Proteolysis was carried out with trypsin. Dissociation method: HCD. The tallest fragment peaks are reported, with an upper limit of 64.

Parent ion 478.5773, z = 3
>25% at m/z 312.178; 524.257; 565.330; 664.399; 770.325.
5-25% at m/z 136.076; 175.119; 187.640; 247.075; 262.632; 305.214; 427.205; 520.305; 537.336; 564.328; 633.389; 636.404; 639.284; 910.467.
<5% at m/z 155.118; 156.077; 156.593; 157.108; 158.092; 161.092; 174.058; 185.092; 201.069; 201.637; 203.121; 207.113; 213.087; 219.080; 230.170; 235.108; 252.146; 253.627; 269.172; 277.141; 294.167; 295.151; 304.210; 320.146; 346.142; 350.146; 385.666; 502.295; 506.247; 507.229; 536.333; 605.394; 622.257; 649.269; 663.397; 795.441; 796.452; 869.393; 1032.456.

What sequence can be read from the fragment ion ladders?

The precursor's neutral mass is 1432.710 Da, given m/z 478.5773 and charge 3+.

Beginning at water plus a proton (19.018), read the y ions from the C-terminus:
y1 175.119: +156.101 = R
y2 312.178: +137.059 = H
y3 427.205: +115.027 = D
y4 524.257: +97.052 = P
y5 639.284: +115.027 = D
y6 770.325: +131.041 = M
y7 869.393: +99.068 = V
y8 1032.456: +163.063 = Y
Between the last y ion and the whole peptide (MH+): 401.26 = P with the terminal +304.21

With a proton (1.007) as the starting point, the b ladder from the N-terminus reads:
b2 565.330: +564.323 = a gap that may be L/I + M(+15.99), or P + Y, after taking off the terminal +304.21 (this step gives no order)
b3 664.399: +99.069 = V
b4 795.441: +131.042 = M
b5 910.467: +115.026 = D

Record: peptide (tmtpro)-PYVMDPDHR, matched; mass 1432.709 Da, calculated.

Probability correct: 99%
Fragment matches: 136.076 [imm Y], 156.593 [y_2++], 157.108 [y_1-H2O+], 158.092 [y_1-NH3+], 175.119 [y_1+], 185.092 [int DP-CO], 213.087 [int DP], 219.080 [int MD-CO], 247.075 [int MD], 253.627 [y_4-H2O++], 262.632 [y_4++], 294.167 [y_2-H2O+], 295.151 [y_2-NH3+], 305.214 [cleaved tag], 312.178 [y_2+], 320.146 [y_5++], 346.142 [int VMD], 350.146 [int PDH], 385.666 [y_6++], 427.205 [y_3+], 506.247 [y_4-H2O+], 507.229 [y_4-NH3+], 524.257 [y_4+], 537.336 [a_2+], 565.330 [b_2+], 622.257 [y_5-NH3+], 636.404 [a_3+], 639.284 [y_5+], 664.399 [b_3+], 770.325 [y_6+], 795.441 [b_4+], 869.393 [y_7+], 910.467 [b_5+], 1032.456 [y_8+]